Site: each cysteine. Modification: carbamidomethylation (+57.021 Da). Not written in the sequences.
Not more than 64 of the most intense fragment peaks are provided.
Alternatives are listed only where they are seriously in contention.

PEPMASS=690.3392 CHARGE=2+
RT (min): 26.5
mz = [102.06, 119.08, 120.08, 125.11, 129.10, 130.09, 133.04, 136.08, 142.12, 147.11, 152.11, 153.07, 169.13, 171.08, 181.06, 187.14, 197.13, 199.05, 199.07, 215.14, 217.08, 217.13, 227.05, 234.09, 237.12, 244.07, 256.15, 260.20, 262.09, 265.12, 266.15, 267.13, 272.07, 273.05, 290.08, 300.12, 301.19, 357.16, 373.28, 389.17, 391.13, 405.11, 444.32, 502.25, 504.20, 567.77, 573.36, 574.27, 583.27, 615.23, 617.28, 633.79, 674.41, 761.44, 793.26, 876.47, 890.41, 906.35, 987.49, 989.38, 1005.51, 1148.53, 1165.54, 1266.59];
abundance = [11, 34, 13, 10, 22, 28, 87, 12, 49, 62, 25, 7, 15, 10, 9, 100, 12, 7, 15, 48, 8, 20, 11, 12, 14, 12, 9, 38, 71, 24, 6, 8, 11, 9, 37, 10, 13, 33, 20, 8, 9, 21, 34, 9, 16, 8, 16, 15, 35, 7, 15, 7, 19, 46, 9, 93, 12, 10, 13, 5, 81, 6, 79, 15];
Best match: LTCEDSTEALIK - confident, 99%
Modified residues: only the fixed ones
Elemental formula: C57H98N14O23S
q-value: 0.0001
Protein: Uncharacterized protein (MXAN_3776, Q1D5W5)
Organism: Myxococcus xanthus
Observed mass: 1378.664 Da
What each peak is: imm. E (102.06), y1-H2O (129.10), y1-NH3 (130.09), imm. C(cam) (133.04), y1 (147.11), a2 (187.14), b2-H2O (197.13), b2 (215.14), int(TC-CO) (234.09), int(TC-H2O) (244.07), y2 (260.20), int(TC) (262.09), int(CE-H2O) (272.07), int(CE) (290.08), b3-H2O (357.16), y3 (373.28), int(STEA) (389.17), int(TCE) (391.13), int(CED) (405.11), y4 (444.32), y5 (573.36), y10-H2O++ (574.27), y10++ (583.27), y11++ (633.79), y6 (674.41), y7 (761.44), y8 (876.47), y9-H2O (987.49), b9-H2O (989.38), y9 (1005.51), y10 (1165.54), y11 (1266.59)

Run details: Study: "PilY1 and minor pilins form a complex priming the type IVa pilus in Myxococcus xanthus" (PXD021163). The sample analysed here came from Myxococcus xanthus DK 1622. Sample details: strain: DK1622 derivative. Proteins were proteolysed with trypsin. The instrument in this experiment was Q Exactive.